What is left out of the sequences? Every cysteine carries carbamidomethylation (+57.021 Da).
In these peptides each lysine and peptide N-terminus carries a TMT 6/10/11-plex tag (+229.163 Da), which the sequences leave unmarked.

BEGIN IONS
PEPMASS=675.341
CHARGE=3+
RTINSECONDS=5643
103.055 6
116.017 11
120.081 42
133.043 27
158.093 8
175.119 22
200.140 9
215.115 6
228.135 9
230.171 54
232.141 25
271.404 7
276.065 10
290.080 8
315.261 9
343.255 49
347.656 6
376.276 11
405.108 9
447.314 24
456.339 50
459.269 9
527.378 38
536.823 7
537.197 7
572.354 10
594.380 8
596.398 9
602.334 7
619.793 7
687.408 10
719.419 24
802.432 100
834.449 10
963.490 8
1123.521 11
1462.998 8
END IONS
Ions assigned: 120.081 is F immonium; 133.043 is C(cam) immonium; 158.093 is y1-NH3; 175.119 is y1; 200.140 is int. IN-CO; 215.115 is y2-NH3; 228.135 is int. IN; 230.171 is tag ion; 232.141 is y2; 276.065 is int. CD; 290.080 is int. CE; 315.261 is a1; 343.255 is b1; 405.108 is int. CED; 456.339 is b2; 459.269 is y4; 527.378 is b3; 572.354 is y5; 687.408 is b4; 719.419 is y6; 802.432 is b5; 834.449 is y7; 963.490 is y8; 1123.521 is y9
Proposed peptides:
* LIACDVCEDFINIGR	0.99
Mods: only the fixed ones
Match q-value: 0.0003
Protein: Catechol O-methyltransferase domain-containing protein 1 isoform X1 (LOC101884692, A0AC58GZK0)
Neutral mass: 2023.001 Da

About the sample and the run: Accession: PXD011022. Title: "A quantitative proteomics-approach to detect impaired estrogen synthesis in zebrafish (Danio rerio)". The sample under study is from Danio rerio. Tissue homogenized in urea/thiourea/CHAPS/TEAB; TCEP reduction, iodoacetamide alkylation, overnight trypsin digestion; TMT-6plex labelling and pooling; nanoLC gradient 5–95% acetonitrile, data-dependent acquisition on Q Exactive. Digestion protease: trypsin. Tandem mass spectra were obtained on Q Exactive.